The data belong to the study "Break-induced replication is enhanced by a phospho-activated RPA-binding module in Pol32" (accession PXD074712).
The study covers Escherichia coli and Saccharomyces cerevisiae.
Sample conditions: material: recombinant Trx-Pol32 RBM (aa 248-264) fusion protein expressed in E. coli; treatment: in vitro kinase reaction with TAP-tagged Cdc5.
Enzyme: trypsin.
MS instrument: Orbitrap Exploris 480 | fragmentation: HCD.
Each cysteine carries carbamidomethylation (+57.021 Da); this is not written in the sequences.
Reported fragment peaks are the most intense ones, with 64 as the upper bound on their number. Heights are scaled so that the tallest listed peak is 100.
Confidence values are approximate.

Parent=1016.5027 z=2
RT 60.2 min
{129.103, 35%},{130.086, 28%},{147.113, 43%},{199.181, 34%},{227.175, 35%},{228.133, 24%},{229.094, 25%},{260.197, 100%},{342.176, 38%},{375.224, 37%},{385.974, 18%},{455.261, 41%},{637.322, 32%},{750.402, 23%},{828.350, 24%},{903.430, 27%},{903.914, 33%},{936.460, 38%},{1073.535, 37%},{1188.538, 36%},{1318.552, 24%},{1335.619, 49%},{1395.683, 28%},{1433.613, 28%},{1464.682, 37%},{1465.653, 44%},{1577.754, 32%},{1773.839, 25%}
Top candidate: ILNNLEFDHADIFDDLK, 0.99
Chemical formula: C92H138N22O30
Calculated monoisotopic mass: 2030.9949 Da
Error: -2.0 ppm
Intensity explained: 80%
Backbone bonds with an ion: 12 of 16
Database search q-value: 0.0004
Source protein: UDP-N-acetylmuramate--L-alanyl-gamma-D-glutamyl-meso-2,6-diaminoheptandioate ligase (mpl, P37773)
Residues: 182-198
Species: Escherichia coli
Neutral mass: 2030.991 Da
Peptide ends: one end was not made by the enzyme
Order taken from the database: A10-D11, F13-D14
Peak identities: 129.103 y1-H2O | 130.086 y1-NH3 | 147.113 y1 | 199.181 a2 | 227.175 b2 | 228.133 int. LN | 229.094 int. NN | 260.197 y2 | 342.176 int. LNN | 375.224 y3 | 455.261 b4 | 637.322 y5 | 750.402 y6 | 903.430 y15 2+ | 936.460 y8 | 1073.535 y9 | 1188.538 y10 | 1335.619 y11 | 1395.683 b12 | 1464.682 y12 | 1577.754 y13